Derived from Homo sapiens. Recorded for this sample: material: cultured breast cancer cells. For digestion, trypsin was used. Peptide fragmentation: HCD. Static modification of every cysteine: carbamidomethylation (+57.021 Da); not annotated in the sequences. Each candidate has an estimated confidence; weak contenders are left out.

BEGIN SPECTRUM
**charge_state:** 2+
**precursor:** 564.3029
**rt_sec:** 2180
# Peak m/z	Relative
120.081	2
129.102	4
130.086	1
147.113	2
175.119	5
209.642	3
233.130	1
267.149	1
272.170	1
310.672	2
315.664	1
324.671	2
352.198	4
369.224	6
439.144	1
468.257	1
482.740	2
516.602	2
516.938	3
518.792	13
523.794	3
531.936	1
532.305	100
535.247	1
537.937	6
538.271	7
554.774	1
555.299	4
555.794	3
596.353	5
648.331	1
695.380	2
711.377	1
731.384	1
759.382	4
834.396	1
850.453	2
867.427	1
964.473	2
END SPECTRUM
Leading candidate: M[Oxidation]IRDNLPPR
Reliability: very strong, 99%
Other contenders: none in contention
Modifications: oxidation on M1; Chemical formula: C47H82N16O14S; Calculated mass: 1126.5917 Da; Explained intensity: 69%; Bonds covered: 5 of 8
Labelled peaks: {"y1": 175.119, "y2": 272.170, "y3": 369.224, "y5": 596.353, "y6": 711.377, "b6": 759.382, "y3-NH3": 352.198, "y7-NH3": 850.453, "b4-CH4SO": 468.257, "b6-CH4SO": 695.380, "a2": 233.130, "a6": 731.384, "precursor-CH4SO++": 532.305, "precursor-H2O++": 555.299, "precursor-NH3++": 555.794}